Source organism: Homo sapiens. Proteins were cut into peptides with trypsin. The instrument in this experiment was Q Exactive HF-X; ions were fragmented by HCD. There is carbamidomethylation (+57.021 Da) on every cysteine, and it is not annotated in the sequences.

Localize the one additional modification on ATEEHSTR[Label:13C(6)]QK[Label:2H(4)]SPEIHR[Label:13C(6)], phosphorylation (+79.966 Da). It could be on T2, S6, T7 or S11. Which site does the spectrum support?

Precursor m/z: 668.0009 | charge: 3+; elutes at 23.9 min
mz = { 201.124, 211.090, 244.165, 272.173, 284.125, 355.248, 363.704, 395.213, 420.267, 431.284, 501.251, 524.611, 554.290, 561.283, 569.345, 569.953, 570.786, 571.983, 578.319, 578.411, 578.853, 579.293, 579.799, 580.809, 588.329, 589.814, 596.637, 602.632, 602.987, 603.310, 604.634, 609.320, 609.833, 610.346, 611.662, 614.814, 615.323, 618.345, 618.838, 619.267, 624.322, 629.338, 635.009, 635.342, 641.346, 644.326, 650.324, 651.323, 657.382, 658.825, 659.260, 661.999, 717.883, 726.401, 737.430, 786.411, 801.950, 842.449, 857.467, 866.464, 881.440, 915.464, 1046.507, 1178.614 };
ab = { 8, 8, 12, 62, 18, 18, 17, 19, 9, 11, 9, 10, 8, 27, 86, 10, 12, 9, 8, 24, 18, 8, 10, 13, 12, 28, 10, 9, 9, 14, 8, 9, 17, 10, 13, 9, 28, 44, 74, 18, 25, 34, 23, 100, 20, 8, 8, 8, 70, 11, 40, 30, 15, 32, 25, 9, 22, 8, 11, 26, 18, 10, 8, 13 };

The peptide is ATEEHSTR[Label:13C(6)]QK[Label:2H(4)]S[Phospho]PEIHR[Label:13C(6)], with the modification on S11. The evidence from b10^2 at 589.814, b9 at 1046.507 and b10 at 1178.614 fits S11 and not T7. For b10^2 at 589.814, b9 at 1046.507 and b10 at 1178.614, S11 gives a match and placement on S6 gives none. Fits S11, not T2: b10^2 at 589.814, y11^2 at 717.883 and b10 at 1178.614.

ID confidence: 0.99
Fragment ions: 284.125 b3-H2O, 363.704 y6-H3PO4^2, 431.284 y3, 580.809 b10-H2O^2, 589.814 b10^2, 615.323 y9-NH3^2, 624.322 b11-H3PO4^2, 635.342 p-H3PO4^3, 644.326 y15^3, 657.382 y5, 661.999 p-H2O^3, 717.883 y11^2, 726.401 y6-H3PO4, 737.430 y12-H3PO4^2, 786.411 y12^2, 801.950 y13-H3PO4^2, 866.464 y14-H3PO4^2, 915.464 y14^2, 1046.507 b9, 1178.614 b10